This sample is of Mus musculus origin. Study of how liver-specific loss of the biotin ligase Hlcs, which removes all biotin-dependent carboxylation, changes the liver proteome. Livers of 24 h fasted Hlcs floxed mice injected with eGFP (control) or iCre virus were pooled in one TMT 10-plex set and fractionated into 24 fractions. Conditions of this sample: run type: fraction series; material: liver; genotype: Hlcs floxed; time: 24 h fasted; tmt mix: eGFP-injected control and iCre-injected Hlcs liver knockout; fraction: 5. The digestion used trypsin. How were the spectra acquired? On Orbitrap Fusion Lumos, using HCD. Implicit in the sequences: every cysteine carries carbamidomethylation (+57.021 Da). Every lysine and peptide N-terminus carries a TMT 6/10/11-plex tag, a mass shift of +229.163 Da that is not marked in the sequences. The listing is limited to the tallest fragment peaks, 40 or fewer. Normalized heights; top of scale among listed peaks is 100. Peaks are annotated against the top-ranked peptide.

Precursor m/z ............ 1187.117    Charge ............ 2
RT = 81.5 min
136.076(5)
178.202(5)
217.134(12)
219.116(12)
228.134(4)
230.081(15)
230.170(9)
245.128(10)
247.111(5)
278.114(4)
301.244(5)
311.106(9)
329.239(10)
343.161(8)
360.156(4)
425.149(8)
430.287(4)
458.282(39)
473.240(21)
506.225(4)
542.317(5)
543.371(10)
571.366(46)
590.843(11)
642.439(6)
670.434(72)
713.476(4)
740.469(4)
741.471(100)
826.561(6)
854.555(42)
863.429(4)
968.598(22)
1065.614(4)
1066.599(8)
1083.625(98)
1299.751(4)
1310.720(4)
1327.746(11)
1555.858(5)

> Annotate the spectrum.
b1: 329.239
b2: 458.282
b3: 571.366
b4: 670.434
b5: 741.471
b6: 854.555
b7: 968.598
b8: 1083.625
b10: 1327.746
b12: 1555.858
b8-H2O: 1065.614
b8-NH3: 1066.599
b10-NH3: 1310.720
a1: 301.244
a2: 430.287
a3: 543.371
a4: 642.439
a5: 713.476
a6: 826.561
a10: 1299.751
internal-PF-CO: 217.134
internal-M(ox)V-CO: 219.116
internal-IN: 228.134
internal-PF: 245.128
internal-M(ox)V: 247.111
internal-NY: 278.114
internal-YM(ox): 311.106
internal-IND: 343.161
internal-DPF: 360.156
internal-NYM(ox): 425.149
internal-DPFI: 473.240
internal-DLNY: 506.225
immonium Y: 136.076
tag ion: 230.170

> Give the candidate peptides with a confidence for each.
1) VEIVAINDPFIDLNYM(ox)VY: secure

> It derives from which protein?
Glyceraldehyde-3-phosphate dehydrogenase (Gapdh, P16858), residues 26 to 43 (not unique: other genes encoding it, 2).